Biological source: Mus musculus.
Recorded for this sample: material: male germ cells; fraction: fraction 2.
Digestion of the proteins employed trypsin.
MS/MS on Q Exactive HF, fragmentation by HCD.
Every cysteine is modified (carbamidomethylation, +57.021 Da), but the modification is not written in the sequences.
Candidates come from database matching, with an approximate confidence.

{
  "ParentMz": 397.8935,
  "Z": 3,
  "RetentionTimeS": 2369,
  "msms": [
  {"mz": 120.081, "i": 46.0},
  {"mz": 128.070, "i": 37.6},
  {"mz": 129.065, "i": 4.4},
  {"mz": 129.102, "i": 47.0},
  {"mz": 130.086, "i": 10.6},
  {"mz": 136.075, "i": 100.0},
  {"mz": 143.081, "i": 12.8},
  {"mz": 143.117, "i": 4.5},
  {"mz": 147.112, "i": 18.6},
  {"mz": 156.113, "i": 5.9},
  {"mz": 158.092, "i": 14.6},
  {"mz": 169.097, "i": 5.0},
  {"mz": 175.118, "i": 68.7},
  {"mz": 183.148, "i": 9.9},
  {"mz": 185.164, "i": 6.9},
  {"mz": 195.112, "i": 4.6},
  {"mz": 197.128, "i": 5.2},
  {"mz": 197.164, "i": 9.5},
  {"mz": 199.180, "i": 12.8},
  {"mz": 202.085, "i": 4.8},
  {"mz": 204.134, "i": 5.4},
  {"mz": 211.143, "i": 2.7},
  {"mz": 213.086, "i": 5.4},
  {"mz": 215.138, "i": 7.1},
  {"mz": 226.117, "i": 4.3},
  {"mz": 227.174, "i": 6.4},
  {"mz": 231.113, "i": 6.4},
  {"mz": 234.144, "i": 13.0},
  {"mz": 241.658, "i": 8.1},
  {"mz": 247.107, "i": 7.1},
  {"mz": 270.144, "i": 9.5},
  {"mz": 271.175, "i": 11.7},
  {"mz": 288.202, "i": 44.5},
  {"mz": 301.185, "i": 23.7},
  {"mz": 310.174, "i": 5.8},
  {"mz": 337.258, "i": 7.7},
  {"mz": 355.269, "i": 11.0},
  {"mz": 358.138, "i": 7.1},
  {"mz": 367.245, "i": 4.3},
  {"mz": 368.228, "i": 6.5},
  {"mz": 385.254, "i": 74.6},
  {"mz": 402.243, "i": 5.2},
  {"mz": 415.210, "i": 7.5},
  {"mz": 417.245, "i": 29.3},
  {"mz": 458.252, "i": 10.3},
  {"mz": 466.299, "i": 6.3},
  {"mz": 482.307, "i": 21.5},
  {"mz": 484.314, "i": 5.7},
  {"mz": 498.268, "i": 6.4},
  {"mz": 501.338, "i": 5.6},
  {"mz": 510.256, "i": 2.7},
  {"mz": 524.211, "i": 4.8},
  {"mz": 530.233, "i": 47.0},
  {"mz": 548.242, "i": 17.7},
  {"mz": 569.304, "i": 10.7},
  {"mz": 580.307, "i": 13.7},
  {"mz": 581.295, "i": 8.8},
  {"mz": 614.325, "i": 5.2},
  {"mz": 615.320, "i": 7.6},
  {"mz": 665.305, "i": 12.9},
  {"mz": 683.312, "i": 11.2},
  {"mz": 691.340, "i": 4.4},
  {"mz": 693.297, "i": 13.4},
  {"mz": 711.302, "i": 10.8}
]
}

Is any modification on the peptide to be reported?
None to report.

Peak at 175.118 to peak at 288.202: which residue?
The separation is 113.084, consistent with leucine or isoleucine (L/I) at residue mass 113.084.

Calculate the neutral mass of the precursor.
1190.659 Da, found by subtracting 1.00728 from the m/z and multiplying the difference by 3.

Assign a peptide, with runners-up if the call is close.
KLIEQYELR
Confidence: secure

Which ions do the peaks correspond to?
175.12  y1
288.20  y2
417.25  y3
580.31  y4
355.27  b3
484.31  b4
158.09  y1-NH3
271.18  y2-NH3
691.34  y5-NH3
337.26  b3-H2O
466.30  b4-H2O
234.14  b4-NH3^2
136.08  Imm-Y

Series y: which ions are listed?
y1, y2, y3 and y4.